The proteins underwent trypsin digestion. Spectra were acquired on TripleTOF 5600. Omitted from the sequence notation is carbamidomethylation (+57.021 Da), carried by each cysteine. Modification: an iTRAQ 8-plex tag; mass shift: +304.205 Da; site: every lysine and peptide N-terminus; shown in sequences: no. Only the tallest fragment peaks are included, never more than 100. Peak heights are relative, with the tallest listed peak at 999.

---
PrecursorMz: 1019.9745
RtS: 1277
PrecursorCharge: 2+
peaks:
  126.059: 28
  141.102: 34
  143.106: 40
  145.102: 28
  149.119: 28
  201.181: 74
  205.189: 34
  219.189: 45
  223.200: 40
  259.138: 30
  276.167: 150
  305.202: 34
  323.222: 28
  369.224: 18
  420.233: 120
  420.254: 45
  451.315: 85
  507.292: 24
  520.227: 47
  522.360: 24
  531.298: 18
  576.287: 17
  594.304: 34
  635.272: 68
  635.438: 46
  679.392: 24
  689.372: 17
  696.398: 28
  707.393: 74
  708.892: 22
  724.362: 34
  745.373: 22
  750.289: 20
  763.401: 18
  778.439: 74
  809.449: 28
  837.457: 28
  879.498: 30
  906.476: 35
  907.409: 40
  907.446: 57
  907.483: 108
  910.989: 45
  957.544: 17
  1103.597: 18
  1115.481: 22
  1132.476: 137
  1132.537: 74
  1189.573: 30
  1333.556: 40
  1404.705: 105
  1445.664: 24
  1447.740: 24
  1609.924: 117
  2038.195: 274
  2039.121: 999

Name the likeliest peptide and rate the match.
DSSIAEPVWDDEDTR
Probability correct: 0.99

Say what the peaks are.
259.14 -> y2-NH3, 276.17 -> y2, 420.23 -> b1, 507.29 -> b2, 520.23 -> y4, 576.29 -> b3-H2O, 594.30 -> b3, 635.27 -> y5, 679.39 -> a4, 689.37 -> b4-H2O, 707.39 -> b4, 750.29 -> y6, 778.44 -> b5, 907.48 -> b6, 1103.60 -> b8, 1115.48 -> y9-NH3, 1132.48 -> y9, 1404.71 -> b10, 1445.66 -> y12

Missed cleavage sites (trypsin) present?
No missed cleavages.